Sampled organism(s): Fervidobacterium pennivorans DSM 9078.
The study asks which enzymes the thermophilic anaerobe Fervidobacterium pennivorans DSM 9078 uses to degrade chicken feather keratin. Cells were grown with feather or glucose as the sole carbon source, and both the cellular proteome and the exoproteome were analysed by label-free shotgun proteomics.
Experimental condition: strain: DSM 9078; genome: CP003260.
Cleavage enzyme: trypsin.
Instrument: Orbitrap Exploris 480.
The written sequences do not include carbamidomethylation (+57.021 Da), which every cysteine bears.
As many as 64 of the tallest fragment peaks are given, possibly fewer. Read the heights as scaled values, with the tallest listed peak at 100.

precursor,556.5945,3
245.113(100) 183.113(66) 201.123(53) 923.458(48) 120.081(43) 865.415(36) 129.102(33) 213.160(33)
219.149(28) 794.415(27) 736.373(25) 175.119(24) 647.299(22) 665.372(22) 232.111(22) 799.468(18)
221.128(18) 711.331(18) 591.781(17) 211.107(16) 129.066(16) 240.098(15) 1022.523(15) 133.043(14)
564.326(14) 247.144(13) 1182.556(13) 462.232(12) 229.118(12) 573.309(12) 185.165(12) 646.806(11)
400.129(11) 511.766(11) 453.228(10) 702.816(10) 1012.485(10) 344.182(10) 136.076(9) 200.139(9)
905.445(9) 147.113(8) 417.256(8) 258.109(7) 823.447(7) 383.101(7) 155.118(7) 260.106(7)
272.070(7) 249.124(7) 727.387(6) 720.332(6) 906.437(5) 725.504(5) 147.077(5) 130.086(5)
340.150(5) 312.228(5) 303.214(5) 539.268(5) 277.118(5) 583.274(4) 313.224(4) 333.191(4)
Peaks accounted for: 175.119 y1 +R, 303.214 y2 +K, 417.256 y3 +N, 564.326 y4 +F, 665.372 y5 +T, 333.191 y5^2+, 794.415 y6 +E, 923.458 y7 +E, 462.232 y7^2+, 1022.523 y8 +V, 511.766 y8^2+, 1182.556 y9 +C, 591.781 y9^2+, 720.332 y11^2+ +EQ, 229.118 b2 +EV, 905.445 y7-18, 906.437 y7-17, 453.228 y7-18^2+, 583.274 y9-17^2+, 646.806 y10-18^2+, 647.299 y10-17^2+, 711.331 y11-18^2+, 211.107 b2-18, 340.150 b3-18, 201.123 a2, 221.128 internal-TF-28, 232.111 internal-CV-28, 240.098 internal-EQ-18, 249.124 internal-TF, 258.109 internal-EQ, 260.106 internal-CV, 120.081 imm(F), 133.043 imm(C(cam))
Candidates:
  EVEQCVEETFNKR (prob. 99%)
Modifications: only the fixed ones; Elemental formula: C69H110N20O26S; Error: -0.2 ppm; Cleavages seen: 10 of 12; Source protein: Ferrous iron transport protein B (Ferpe_0793, H9UBL6); Protein positions: 183-195; Protein's organism: Fervidobacterium pennivorans
Probably co-isolated: VFEYGNNIR, charge 2, m/z 556.28; its peaks: 247.144 b2, 573.309 y5, 736.373 y6, 865.415 y7, 1012.485 y8